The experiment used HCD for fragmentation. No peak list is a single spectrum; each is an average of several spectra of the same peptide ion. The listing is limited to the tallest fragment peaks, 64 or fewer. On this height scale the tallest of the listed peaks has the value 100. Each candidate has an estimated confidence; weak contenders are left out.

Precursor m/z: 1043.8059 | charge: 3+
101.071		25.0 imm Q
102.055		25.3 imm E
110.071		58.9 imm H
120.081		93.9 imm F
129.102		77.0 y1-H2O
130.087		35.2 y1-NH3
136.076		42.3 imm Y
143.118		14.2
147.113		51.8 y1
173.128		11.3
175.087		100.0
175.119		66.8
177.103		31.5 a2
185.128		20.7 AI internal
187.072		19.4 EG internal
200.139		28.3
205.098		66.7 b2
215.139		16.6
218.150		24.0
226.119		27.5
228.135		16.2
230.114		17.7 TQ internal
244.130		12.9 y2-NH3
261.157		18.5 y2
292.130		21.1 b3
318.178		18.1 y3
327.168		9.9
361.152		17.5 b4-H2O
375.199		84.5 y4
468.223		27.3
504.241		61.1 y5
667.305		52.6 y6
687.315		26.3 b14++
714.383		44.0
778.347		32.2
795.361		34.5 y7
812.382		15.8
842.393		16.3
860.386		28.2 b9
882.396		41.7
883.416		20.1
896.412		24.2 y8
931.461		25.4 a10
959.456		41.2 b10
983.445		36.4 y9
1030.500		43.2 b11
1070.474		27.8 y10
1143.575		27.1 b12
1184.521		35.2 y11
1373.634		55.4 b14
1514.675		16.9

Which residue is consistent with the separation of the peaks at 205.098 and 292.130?
A residue mass of 87.032, that of serine (S), matches the observed gap of 87.032.

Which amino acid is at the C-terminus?
K, that is, lysine.

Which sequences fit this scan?
FGSSISGSHVAIDDIEG[Oxidation]AWNSSTQYEGGNK
Reliability: 99%
Competing matches: nothing close

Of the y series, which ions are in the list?
y1, y2, y3, y4, y5, y6, y7, y8, y9, y10 and y11.

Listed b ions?
b2, b3, b9, b10, b11, b12 and b14.

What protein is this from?
Glutamine synthetase (glnA, P0A9C5), residues 141 to 170.

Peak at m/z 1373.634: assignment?
m/z 1373.634 is labelled b14, which refers to the first 14 residues (FGSSISGSHVAIDD), charge 1+.